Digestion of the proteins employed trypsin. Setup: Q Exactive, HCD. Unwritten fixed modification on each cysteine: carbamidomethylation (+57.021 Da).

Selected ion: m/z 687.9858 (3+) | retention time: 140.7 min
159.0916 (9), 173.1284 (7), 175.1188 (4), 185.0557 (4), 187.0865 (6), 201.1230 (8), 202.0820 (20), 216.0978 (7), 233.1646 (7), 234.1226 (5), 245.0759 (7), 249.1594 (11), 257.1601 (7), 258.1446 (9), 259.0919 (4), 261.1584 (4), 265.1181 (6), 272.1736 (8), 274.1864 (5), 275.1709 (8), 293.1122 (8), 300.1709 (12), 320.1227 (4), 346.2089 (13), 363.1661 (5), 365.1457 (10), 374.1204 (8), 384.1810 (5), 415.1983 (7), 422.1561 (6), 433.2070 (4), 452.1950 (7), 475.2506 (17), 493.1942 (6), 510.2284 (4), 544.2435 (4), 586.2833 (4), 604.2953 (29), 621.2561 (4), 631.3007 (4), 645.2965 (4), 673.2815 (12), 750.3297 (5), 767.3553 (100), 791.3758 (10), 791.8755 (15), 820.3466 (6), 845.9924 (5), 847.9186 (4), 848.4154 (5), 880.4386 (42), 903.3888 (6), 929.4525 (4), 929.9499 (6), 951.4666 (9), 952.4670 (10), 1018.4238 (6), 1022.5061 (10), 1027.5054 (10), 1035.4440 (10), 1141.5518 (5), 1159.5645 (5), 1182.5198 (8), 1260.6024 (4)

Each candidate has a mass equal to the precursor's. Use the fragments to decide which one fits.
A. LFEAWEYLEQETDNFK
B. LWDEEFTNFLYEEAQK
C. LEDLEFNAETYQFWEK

Option: B; peptide: LWDEEFTNFLYEEAQK.

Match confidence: 0.99
Assignments: y2 = 275.1709; y3 = 346.2089; y4 = 475.2506; y5 = 604.2953; y6 = 767.3553; y6^2 = 384.1810; y7 = 880.4386; y8 = 1027.5054; y9 = 1141.5518; b2 = 300.1709; b3 = 415.1983; b4 = 544.2435; b5 = 673.2815; b6 = 820.3466; b8 = 1035.4440; b9 = 1182.5198; y2-H2O = 257.1601; y2-NH3 = 258.1446; y5-H2O = 586.2833; y6-NH3 = 750.3297; b7-H2O = 903.3888; b8-NH3 = 1018.4238; a2 = 272.1736; internal TN = 216.0978; internal FL-CO = 233.1646; internal DE = 245.0759; internal EE = 259.0919; internal FL = 261.1584; internal YE-CO = 265.1181; internal YE = 293.1122; internal FTN = 363.1661; internal DEE = 374.1204; internal YEE = 422.1561; internal YEEA = 493.1942; immonium W = 159.0916
Likely interfering peptide: SNYISYATHASWQFEVR [z=3] - y1 = 175.1188; b2 = 202.0820; y2 = 274.1864; b3 = 365.1457; y7 = 951.4666; y8 = 1022.5061; y9 = 1159.5645